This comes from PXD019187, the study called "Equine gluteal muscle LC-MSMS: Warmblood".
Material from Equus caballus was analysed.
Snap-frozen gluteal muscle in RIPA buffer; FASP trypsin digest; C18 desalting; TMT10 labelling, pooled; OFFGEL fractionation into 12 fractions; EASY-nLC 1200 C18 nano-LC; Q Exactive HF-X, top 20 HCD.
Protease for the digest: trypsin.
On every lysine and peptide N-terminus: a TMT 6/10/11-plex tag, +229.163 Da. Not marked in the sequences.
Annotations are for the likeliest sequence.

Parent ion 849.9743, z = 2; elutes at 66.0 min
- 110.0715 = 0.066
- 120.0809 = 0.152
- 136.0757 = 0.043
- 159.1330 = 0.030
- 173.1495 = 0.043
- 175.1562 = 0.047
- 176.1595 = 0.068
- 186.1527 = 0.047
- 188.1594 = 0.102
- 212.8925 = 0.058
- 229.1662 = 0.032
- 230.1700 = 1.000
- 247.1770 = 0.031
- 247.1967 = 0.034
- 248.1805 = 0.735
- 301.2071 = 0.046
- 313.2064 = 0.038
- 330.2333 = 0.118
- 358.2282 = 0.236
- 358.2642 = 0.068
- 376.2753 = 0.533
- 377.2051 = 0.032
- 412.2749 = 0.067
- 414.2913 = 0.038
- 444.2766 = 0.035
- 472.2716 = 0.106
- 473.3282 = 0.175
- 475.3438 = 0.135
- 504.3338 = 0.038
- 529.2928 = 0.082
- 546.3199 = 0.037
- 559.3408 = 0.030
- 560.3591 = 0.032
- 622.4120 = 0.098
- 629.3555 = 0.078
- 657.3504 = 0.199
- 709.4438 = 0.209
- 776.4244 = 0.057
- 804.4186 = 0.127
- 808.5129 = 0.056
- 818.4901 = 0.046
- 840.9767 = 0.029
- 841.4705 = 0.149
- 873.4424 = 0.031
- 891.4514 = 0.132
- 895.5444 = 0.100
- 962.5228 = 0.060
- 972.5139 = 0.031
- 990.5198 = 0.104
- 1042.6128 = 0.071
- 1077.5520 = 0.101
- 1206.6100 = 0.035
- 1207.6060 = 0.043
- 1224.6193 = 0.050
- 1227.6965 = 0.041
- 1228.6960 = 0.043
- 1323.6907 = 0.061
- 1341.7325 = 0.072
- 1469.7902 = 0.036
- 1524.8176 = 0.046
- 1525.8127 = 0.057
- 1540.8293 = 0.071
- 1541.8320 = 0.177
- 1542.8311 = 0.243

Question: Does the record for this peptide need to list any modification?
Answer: Modifications to report: none.

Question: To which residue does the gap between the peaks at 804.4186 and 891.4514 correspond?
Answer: The spacing comes out at 87.0328. That corresponds to serine (S), residue mass 87.0320.

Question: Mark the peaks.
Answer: 120.0809 imm F | 230.1700 whole tag | 330.2333 a1 | 358.2282 b1 | 358.2642 y1-H2O | 376.2753 y1 | 444.2766 a2 | 472.2716 b2 | 475.3438 y2 | 529.2928 b3 | 622.4120 y3 | 629.3555 a4 | 657.3504 b4 | 709.4438 y4 | 776.4244 a5 | 804.4186 b5 | 808.5129 y5 | 840.9767 precursor-H2O++ | 841.4705 precursor-NH3++ | 873.4424 b6-H2O | 891.4514 b6 | 895.5444 y6 | 962.5228 a7 | 972.5139 b7-H2O | 990.5198 b7 | 1042.6128 y7 | 1077.5520 b8 | 1206.6100 b9-H2O | 1207.6060 b9-H2O isotope | 1224.6193 b9 | 1227.6965 y9 | 1228.6960 y9 isotope | 1323.6907 b10 | 1341.7325 y10

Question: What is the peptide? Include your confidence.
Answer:
- QNGQFSVSFVK	very strong

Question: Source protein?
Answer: Alpha-2-HS-glycoprotein (AHSG, A0A5F5Q0V8), residues 120 to 130.

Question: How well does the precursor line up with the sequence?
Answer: The theoretical value, m/z 849.9826, yields a relative error of -9.8 ppm.